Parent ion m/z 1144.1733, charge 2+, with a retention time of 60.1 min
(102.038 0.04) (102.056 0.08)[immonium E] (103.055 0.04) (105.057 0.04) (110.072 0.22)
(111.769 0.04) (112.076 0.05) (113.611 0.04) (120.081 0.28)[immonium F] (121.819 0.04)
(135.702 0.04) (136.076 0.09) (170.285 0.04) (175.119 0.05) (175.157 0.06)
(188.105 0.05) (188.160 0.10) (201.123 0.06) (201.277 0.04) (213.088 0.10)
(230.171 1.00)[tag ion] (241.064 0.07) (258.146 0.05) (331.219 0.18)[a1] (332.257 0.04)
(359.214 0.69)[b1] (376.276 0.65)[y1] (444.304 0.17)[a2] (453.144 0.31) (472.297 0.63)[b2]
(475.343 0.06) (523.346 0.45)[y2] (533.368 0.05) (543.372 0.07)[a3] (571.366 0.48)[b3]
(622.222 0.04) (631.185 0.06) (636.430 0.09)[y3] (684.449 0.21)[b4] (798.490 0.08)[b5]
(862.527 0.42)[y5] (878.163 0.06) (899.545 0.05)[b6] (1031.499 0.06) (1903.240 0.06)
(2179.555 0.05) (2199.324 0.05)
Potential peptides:
* [+229.1629]-ELVLNTEGINLPELFK[+229.1629] 99%
Elemental formula: C100[13C]8H177N21[15N]2O30 | Theoretical neutral mass: 2286.3241 Da | Precursor mass error: +3.5 ppm | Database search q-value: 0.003 | Species: Mus musculus | Neutral mass: 2286.332 Da

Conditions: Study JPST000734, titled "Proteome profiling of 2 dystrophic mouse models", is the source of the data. The sample was taken from Mus musculus. Proteome profiling of tibialis anterior muscle from wild-type C57BL/6 mice and two dystrophin-deficient Duchenne muscular dystrophy models (mdx and mdx52) at three ages, with three mice per group. Each age was analysed as one TMT10 set containing all three genotypes, then fractionated by peptide isoelectric focusing. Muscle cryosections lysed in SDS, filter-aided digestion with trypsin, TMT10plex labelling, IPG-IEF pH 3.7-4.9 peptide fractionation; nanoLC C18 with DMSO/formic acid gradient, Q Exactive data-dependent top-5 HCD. Digestion of the proteins employed trypsin. Mass spectrometer Q Exactive, fragmentation HCD.